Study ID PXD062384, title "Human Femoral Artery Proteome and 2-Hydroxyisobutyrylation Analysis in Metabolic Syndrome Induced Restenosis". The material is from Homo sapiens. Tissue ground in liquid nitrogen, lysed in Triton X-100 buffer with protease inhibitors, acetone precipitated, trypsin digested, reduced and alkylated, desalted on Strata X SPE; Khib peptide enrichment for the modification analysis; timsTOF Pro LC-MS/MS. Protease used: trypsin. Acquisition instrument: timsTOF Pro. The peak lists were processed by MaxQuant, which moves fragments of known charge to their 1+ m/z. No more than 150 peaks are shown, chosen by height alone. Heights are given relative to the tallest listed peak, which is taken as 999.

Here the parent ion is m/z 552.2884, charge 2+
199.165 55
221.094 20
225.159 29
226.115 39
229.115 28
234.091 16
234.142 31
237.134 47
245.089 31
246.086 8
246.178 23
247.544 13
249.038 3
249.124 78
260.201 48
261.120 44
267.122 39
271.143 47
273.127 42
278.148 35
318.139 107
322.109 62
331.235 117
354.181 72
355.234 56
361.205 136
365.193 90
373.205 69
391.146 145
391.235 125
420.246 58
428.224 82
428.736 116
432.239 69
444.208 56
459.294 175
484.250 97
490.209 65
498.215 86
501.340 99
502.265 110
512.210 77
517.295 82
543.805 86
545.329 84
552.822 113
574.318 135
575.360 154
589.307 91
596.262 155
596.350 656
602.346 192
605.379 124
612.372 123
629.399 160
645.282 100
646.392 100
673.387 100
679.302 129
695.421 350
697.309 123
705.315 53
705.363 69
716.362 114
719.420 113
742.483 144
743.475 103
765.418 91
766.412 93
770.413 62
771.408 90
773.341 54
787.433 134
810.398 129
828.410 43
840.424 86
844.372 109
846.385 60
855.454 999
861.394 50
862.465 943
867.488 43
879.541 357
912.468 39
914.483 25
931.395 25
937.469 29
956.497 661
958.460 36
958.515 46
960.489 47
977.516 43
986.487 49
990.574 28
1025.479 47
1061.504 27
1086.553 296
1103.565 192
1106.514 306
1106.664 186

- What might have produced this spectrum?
  FTC[Carbamidomethyl]VHQALK
Assignment confidence: 0.99

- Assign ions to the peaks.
    260.201 y2
  331.235 y3
  459.294 y4
  596.350 y5
  695.421 y6
  855.454 y7
  428.224 y7²⁺
  956.497 y8
  249.124 b2
  645.282 b5
  773.341 b6
  844.372 b7
  391.146 b3-H2O
  490.209 b4-H2O
  1103.565 precursor
  365.193 internal VHQ
  498.215 internal TC[Carbamidomethyl]VH

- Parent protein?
  Plasma protease C1 inhibitor (SERPING1, P05155), residues 203 to 211.